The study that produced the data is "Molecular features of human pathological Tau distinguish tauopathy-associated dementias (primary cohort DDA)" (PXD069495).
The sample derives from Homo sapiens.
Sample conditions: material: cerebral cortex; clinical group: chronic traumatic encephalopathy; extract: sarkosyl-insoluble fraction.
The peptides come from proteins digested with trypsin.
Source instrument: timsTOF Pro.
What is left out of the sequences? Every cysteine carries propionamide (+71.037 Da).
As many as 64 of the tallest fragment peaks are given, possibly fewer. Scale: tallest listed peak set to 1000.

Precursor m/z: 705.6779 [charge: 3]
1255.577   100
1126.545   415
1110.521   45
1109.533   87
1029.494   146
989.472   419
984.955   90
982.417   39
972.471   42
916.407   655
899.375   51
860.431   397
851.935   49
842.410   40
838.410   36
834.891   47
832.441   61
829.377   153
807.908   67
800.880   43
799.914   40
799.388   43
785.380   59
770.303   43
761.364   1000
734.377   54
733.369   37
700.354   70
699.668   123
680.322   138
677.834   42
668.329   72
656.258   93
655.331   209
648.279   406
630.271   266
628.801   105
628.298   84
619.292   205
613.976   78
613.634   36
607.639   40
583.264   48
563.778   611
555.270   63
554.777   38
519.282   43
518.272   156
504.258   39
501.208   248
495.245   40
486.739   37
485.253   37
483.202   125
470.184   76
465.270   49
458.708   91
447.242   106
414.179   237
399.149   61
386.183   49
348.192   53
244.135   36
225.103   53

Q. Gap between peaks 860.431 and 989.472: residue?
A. Difference 129.041, in line with glutamate (E) (residue mass 129.043).

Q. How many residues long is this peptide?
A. Length: 17 residues.

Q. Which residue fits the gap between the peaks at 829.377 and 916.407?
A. A residue mass of 87.032, that of serine (S), matches the observed gap of 87.030.

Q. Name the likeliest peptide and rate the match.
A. [Acetyl]-AYHSFLVEPISCHAWNK [firm]

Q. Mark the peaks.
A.
518.27,y4
655.33,y5
829.38,y6
916.41,y7
458.71,y7^2
1029.49,y8
1126.55,y9
563.78,y9^2
1255.58,y10
628.30,y10^2
677.83,y11^2
734.38,y12^2
807.91,y13^2
613.63,y15^3
414.18,b3
501.21,b4
648.28,b5
761.36,b6
860.43,b7
989.47,b8
495.25,b8^2
834.89,b14^2
984.96,b16^2
899.38,y7-17
554.78,y9-18^2
555.27,y9-17^2
619.29,y10-18^2
483.20,b4-18
630.27,b5-18
842.41,b7-18
386.18,a3
733.37,a6
699.67,p-18^3
348.19,int. SFL
470.18,int. SCHA
485.25,int. HSFL
680.32,int. PISCHA
628.80,y10^2 13C